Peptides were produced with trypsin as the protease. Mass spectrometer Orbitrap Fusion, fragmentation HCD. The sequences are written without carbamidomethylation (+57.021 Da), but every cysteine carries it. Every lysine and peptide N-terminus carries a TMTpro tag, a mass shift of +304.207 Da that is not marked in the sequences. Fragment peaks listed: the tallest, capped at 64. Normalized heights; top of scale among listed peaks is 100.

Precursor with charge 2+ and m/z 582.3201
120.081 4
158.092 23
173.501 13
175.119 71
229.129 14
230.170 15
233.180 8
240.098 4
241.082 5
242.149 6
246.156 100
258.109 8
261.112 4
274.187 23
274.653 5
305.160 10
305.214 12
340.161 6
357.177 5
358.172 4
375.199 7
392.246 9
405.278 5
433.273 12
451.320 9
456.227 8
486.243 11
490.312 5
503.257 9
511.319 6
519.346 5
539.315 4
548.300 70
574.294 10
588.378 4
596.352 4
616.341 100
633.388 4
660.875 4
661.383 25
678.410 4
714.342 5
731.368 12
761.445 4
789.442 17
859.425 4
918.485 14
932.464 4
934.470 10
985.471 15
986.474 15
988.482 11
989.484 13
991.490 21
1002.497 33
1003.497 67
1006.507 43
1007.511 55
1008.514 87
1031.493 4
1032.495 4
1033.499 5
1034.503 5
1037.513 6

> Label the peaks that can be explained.
- y1, 175.119
- y2, 246.156
- y3, 375.199
- y4, 503.257
- y5, 616.341
- y6, 731.368
- b1, 433.273
- b2, 548.300
- b3, 661.383
- b4, 789.442
- b5, 918.485
- y1-NH3, 158.092
- y2-NH3, 229.129
- y3-NH3, 358.172
- y6-NH3, 714.342
- a1, 405.278
- a3, 633.388
- a4, 761.445
- internal QE-H2O, 240.098
- internal LQ, 242.149
- internal QE, 258.109
- internal DLQ, 357.177
- cleaved tag, 305.214

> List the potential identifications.
QDLQEAR (0.98)

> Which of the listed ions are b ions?
b1, b2, b3, b4 and b5.

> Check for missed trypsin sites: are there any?
No site was missed.